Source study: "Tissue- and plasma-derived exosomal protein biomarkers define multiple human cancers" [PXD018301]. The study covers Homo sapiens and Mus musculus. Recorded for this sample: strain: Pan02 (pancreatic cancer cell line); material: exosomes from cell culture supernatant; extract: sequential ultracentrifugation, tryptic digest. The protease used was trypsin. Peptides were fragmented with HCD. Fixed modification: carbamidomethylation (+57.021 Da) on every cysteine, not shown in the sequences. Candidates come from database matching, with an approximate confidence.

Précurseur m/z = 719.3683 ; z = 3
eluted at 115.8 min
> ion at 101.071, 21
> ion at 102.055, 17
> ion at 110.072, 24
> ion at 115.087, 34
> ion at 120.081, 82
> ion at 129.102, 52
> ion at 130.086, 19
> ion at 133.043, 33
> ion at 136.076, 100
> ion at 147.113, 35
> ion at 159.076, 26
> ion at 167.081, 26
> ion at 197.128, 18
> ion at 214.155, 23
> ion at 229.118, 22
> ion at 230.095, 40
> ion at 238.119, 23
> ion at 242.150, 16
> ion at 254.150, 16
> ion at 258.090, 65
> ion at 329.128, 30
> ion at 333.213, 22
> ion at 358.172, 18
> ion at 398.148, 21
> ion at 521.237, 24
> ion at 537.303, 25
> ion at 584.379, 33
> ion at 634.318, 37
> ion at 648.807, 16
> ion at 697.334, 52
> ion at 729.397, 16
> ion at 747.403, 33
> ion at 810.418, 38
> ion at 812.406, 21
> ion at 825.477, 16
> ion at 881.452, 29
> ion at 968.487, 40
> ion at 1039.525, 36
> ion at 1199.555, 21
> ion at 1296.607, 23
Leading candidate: TGAQYILLPCASALCGFSVK 0.99
PTMs: only the fixed ones
Bond coverage: 15 of 19
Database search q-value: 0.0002
Taxon: Mus musculus
Residues the ladder does not order: T1-G2, A3-Q4, G16-F17, S18-V19
What each peak is:
y1+: 147.113
y3+: 333.213
y5+: 537.303
y6+: 697.334
y7+: 810.418
y8+: 881.452
y9+: 968.487
y10+: 1039.525
y11+: 1199.555
y12+: 1296.607
y12++: 648.807
b2+: 159.076
b4+: 358.172
b5+: 521.237
b6+: 634.318
b7+: 747.403
y1-H2O+: 129.102
y1-NH3+: 130.086
b7-H2O+: 729.397
PC-CO internal: 230.095
PC internal: 258.090
PCA internal: 329.128
Imm-Q: 101.071
Imm-F: 120.081
Imm-C(cam): 133.043
Imm-Y: 136.076